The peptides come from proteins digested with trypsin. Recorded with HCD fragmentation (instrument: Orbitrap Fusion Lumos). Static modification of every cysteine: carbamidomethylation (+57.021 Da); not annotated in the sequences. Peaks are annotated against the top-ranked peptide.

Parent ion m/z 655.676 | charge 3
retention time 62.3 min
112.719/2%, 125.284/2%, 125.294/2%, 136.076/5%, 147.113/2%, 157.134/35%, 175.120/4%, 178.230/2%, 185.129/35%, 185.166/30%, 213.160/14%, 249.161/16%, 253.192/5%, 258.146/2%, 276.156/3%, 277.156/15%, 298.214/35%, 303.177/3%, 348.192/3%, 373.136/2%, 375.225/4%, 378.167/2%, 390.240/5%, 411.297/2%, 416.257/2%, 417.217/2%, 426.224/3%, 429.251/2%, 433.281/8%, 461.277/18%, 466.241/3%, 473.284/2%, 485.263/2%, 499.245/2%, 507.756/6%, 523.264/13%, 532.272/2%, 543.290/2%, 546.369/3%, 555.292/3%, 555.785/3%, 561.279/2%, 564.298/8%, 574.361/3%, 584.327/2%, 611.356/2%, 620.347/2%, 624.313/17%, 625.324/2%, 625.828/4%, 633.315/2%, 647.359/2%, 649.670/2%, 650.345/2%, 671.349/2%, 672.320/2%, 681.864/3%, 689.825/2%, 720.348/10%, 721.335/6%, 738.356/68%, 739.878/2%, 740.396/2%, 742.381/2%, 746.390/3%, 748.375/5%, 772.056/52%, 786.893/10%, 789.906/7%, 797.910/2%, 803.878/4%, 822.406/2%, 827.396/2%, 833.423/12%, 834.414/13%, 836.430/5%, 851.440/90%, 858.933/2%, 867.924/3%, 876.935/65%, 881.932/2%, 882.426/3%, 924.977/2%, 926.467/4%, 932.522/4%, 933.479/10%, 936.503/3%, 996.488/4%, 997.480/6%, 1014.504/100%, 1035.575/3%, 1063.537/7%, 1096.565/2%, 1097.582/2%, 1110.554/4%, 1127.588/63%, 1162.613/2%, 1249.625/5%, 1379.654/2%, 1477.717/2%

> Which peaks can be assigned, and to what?
y1+ +K	147.11
y2+ +E	276.16
y3+ +V	375.23
y5+ +HV	611.36
y6+ +E	740.40
y7+ +W	926.47
y8+ +H	1063.54
y8++	532.27
y9+ +V	1162.61
y10+ +S	1249.63
y10++	625.32
y11++ +I	681.86
y12++ +E	746.39
y13++ +S	789.91
y14++ +S	833.42
y15++ +S	876.94
y16++ +L	933.48
b2+ +VL	213.16
y2-H2O+	258.15
y8-H2O++	523.26
y15-H2O++	867.92
b14-H2O++	786.89
b15-H2O++	836.43
a2+	185.17
precursor-H2O+++	649.67

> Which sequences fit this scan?
VLSSSEISVHWEHVVEK - confident
Probable second peptide in the scan: AILYLNTGYQR/2 at m/z 656.36, with y1+ 175.12, b2+ 185.13, b3+ 298.21, y2+ 303.18, b4+ 461.28, y3+ 466.24, b5+ 574.36, y5+ 624.31, y6+ 738.36, y7+ 851.44, y8+ 1014.50, y9+ 1127.59